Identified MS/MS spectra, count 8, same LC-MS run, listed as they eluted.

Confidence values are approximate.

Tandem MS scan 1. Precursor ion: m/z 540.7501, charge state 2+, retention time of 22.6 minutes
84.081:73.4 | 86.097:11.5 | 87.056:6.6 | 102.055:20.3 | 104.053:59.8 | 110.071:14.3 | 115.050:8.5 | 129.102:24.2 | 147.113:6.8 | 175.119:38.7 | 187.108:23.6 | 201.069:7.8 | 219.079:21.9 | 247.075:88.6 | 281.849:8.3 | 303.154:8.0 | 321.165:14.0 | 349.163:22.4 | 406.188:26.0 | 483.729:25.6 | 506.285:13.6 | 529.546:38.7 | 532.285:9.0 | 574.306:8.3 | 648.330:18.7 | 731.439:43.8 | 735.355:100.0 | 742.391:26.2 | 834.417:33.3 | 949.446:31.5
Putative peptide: MDVSK[GG]C[Carbamidomethyl]AR
Probability correct: 99%
Alternative assignments: none close
Error: +0.4 ppm
Peak labels:
ion	m/z
y5+	735.355
b2+	247.075
immonium M	104.053
y1+	175.119
y6+	834.417
y7+	949.446
y3+	406.188
VS internal	187.108
a2+	219.079
y4+	648.330

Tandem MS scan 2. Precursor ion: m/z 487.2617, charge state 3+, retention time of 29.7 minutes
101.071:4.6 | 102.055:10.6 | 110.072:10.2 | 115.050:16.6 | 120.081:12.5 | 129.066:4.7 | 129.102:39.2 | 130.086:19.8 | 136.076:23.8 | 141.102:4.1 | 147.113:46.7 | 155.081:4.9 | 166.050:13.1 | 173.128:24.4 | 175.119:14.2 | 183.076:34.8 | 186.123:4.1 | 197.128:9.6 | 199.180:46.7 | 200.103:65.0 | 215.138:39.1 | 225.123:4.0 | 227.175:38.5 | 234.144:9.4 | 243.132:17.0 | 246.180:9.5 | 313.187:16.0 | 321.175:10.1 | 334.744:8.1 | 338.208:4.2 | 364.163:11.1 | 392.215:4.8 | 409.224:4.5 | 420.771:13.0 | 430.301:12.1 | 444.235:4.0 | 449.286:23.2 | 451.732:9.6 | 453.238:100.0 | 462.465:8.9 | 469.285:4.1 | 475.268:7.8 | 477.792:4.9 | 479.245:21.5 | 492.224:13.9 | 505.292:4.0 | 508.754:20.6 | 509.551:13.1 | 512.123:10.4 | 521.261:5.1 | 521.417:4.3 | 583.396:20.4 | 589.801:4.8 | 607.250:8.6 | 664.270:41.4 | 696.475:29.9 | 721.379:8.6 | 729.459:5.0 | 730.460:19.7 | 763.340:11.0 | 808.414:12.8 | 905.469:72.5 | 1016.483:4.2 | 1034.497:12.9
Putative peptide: AQLLEPSK[GG]SASSK
Probability correct: 99%
Alternative assignments: none close
Error: -3.1 ppm
Peak labels:
ion	m/z
y8++	453.238
y8+	905.469
b2+	200.103
LL-CO internal	199.180
y1+	147.113
y1-H2O+	129.102
LE-CO internal	215.138
LL internal	227.175
b2-NH3+	183.076
y5+	479.245
y9-H2O++	508.754
y1-NH3+	130.086
LE internal	243.132
b3+	313.187
y7+	808.414
immonium E	102.055
y3+	321.175
y2+	234.144
y6+	721.379
y4+	392.215
immonium Q	101.071
LE-H2O internal	225.123
y8-H2O++	444.235

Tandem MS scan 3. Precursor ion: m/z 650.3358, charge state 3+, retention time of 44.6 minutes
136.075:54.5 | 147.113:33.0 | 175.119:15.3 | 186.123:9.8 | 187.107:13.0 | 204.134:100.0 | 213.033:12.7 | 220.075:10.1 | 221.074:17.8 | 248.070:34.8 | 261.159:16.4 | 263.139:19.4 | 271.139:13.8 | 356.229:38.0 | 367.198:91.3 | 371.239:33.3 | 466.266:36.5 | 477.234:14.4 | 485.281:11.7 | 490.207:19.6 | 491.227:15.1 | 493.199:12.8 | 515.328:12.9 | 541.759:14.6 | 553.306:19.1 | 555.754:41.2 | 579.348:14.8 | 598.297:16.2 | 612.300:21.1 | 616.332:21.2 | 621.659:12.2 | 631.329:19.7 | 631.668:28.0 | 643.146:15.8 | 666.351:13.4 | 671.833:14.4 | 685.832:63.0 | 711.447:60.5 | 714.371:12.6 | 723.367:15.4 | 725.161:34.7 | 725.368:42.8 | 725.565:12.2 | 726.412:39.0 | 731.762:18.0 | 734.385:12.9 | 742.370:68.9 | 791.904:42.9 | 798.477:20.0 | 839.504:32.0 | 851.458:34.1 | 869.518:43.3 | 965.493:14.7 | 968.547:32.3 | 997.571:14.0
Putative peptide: SC[Carbamidomethyl]K[GG]KPEHELFLVYGK
Probability correct: 95%
Alternative assignments: none close
Error: -1.1 ppm
Peak labels:
ion	m/z
y2+	204.134
y3+	367.198
b11++	742.370
b10++	685.832
immonium Y	136.075
b12++	791.904
b8++	555.754
y6+	726.412
y4+	466.266
b2+	248.070
K[GG]K internal	371.239
y1+	147.113
y8+	968.547
y7+	839.504
b9++	612.300
b3+	490.207
VY internal	263.139
y9++	553.306
LF internal	261.159
b7++	491.227
y5+	579.348
y11++	666.351
y2-NH3+	187.107
a2+	220.075
y2-H2O+	186.123

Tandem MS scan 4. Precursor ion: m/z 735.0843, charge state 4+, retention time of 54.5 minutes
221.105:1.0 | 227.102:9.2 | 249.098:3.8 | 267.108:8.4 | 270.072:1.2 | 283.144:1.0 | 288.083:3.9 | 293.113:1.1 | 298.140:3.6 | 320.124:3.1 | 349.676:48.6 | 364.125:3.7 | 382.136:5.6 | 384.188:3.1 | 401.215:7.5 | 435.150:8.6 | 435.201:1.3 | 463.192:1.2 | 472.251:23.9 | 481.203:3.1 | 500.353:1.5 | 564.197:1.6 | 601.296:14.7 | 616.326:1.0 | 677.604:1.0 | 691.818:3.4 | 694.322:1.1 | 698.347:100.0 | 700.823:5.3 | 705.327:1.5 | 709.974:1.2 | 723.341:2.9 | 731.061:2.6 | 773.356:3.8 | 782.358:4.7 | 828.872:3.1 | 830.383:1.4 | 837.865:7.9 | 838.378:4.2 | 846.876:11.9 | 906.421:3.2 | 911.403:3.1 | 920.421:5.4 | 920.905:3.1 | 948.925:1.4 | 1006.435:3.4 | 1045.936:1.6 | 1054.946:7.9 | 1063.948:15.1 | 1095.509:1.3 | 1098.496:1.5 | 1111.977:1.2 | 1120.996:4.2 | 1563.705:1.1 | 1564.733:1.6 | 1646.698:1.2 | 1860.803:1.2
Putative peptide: EHDVK[GG]KEDGTFYEFGDDIPEAPER
Probability correct: 98%
Alternative assignments: none close
Error: -0.7 ppm
Peak labels:
ion	m/z
y6+	698.347
y6++	349.676
y4+	472.251
b17++	1063.948
y5+	601.296
b13++	846.876
PE internal	227.102
FGDD internal	435.150
b2+	267.108
b17-H2O++	1054.946
b13-H2O++	837.865
y3+	401.215
b3+	382.136
b14++	920.421
b11++	700.823
b12++	782.358
GDD internal	288.083
b2-H2O+	249.098
b12-H2O++	773.356
b3-H2O+	364.125
PEA internal	298.140
b16++	1006.435
b11-H2O++	691.818
b4+	481.203
y3-NH3+	384.188
b14-H2O++	911.403
FGD internal	320.124
b5+	723.341
b5-H2O+	705.327
y10+	1098.496
b15++	948.925
b8+	1095.509
b18-NH3++	1111.977
b4-H2O+	463.192
b12+	1563.705
YE internal	293.113

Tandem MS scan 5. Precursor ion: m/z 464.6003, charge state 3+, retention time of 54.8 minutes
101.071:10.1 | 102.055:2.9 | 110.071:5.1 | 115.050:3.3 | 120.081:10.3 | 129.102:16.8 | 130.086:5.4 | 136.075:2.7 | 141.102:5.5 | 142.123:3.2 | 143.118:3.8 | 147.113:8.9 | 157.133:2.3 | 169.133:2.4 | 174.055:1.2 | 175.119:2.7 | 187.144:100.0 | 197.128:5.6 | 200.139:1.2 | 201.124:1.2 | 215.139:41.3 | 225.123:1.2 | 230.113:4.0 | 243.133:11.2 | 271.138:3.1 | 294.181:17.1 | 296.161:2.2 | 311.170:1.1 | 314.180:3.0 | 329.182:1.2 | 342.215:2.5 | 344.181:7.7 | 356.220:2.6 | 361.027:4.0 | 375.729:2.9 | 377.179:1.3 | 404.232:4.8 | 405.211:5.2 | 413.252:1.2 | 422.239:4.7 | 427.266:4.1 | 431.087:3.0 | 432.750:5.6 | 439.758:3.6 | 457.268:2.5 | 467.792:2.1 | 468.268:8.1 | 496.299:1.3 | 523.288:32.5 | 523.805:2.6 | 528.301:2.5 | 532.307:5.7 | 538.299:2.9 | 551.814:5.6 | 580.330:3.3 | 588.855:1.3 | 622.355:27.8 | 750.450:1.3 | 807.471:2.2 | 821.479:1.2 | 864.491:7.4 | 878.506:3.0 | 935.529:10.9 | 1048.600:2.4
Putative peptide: TLELAK[GG]VTQFK
Probability correct: 99%
Alternative assignments: none close
Error: -2.1 ppm
Peak labels:
ion	m/z
a2+	187.144
b2+	215.139
y4+	523.288
y5+	622.355
y2+	294.181
y1-H2O+	129.102
LE internal	243.133
y7+	935.529
immonium F	120.081
immonium Q	101.071
y1+	147.113
y7++	468.268
b3+	344.181
y6+	864.491
y6++	432.750
b2-H2O+	197.128
y1-NH3+	130.086
y3-NH3+	405.211
y3-H2O+	404.232
y3+	422.239
LAK[GG] internal	427.266
TQ internal	230.113
y9-H2O++	580.330
AK[GG] internal	314.180
immonium E	102.055
LEL internal	356.220
K[GG]V internal	342.215
b4+	457.268
b5+	528.301
TQF internal	377.179
LE-H2O internal	225.123
AK[GG]V internal	413.252
VT internal	201.124
VTQ internal	329.182
VTQ-H2O internal	311.170

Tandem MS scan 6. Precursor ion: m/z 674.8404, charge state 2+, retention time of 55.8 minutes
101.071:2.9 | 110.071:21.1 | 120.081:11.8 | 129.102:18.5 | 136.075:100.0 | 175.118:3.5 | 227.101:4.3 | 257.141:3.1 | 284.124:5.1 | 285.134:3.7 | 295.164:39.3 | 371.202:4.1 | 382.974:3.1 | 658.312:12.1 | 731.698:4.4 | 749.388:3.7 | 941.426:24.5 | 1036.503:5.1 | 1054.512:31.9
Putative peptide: K[GG]QEGTPEGLYL
Probability correct: 90%
Alternative assignments: none close
Error: -0.6 ppm
Peak labels:
ion	m/z
immonium Y	136.075
y2+	295.164
b9+	1054.512
b8+	941.426
b5+	658.312
PEG internal	284.124
b9-H2O+	1036.503
PE internal	227.101
b2+	371.202
immonium Q	101.071

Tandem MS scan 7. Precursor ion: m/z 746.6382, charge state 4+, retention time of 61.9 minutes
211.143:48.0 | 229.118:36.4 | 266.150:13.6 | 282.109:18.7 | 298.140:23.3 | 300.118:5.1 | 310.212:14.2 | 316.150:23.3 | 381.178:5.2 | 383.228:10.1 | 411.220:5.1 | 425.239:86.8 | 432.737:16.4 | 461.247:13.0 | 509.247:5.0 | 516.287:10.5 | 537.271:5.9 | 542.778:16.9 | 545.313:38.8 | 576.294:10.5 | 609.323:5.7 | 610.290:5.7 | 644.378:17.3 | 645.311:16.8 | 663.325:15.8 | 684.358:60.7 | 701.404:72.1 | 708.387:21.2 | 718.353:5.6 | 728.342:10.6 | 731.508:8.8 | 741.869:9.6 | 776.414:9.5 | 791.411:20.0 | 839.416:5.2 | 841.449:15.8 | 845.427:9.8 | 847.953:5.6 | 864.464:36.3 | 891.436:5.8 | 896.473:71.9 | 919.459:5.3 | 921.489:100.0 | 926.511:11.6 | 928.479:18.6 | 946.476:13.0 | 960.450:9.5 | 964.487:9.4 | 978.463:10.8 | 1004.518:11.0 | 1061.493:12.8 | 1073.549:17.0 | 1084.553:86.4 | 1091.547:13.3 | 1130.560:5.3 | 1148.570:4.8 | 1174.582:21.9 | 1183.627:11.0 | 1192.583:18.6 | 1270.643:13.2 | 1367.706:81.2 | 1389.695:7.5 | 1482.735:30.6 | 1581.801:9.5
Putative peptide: IDSIPHLNNSTPLVDPSVYGYGVQK[GG]R
Probability correct: 99%
Alternative assignments: none close
Error: +1.3 ppm
Peak labels:
ion	m/z
y7+	921.489
PLVD internal	425.239
y8+	1084.553
y11+	1367.706
y5+	701.404
y15++	896.473
y11++	684.358
IP internal	211.143
y3+	545.313
b2+	229.118
y6+	864.464
y12+	1482.735
b3-H2O+	298.140
b3+	316.150
b11-H2O+	1174.582
y13++	791.411
DPS-H2O internal	282.109
b11+	1192.583
y4+	644.378
b10-H2O+	1073.549
y8++	542.778
y6++	432.737
PLV internal	310.212
b10+	1091.547
y10+	1270.643
y7++	461.247
b9+	1004.518
y9+	1183.627
y12++	741.869
y13+	1581.801
b10-H2O++	537.271
PLVDPS internal	609.323
y14++	847.953
b4-H2O+	411.220
DPS internal	300.118

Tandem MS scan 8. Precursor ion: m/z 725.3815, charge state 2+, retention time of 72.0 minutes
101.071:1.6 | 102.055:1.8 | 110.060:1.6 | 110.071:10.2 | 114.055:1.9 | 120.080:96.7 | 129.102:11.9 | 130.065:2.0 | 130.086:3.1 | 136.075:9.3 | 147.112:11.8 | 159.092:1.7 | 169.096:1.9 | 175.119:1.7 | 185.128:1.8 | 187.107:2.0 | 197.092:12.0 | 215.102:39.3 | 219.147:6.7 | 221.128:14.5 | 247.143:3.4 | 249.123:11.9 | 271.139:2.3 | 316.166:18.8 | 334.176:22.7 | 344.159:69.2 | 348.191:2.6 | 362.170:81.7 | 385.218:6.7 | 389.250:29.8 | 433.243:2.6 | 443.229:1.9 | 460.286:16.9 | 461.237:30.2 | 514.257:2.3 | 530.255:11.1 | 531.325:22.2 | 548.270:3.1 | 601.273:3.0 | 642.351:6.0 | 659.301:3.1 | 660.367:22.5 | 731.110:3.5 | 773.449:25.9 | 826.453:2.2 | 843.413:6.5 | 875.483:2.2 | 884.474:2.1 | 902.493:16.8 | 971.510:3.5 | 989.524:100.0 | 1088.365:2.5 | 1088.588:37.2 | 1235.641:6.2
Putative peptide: [Acetyl]-ATFVSELEAAK[GG]K
Probability correct: 99%
Alternative assignments: none close
Error: -1.8 ppm
Peak labels:
ion	m/z
y8+	989.524
immonium F	120.080
b3+	362.170
b3-H2O+	344.159
b2+	215.102
y9+	1088.588
b4+	461.237
y2+	389.250
y6+	773.449
a3+	334.176
y5+	660.367
y4+	531.325
y3+	460.286
y7+	902.493
TF-CO internal	221.128
b2-H2O+	197.092
y1-H2O+	129.102
TF internal	249.123
y1+	147.112
b5-H2O+	530.255
FV-CO internal	219.147
AAK[GG] internal	385.218
y5-H2O+	642.351
y8-H2O+	971.510
FV internal	247.143
b5+	548.270
b6-H2O+	659.301
y1-NH3+	130.086
a4+	433.243
TFV internal	348.191
EAAK[GG] internal	514.257
y7-H2O+	884.474
a2+	187.107
b1+	114.055
b4-H2O+	443.229
immonium E	102.055

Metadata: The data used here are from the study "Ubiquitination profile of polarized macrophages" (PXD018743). The biological source of the sample is Mus musculus. Enzyme used for proteolysis: trypsin. These are HCD spectra acquired on Q Exactive.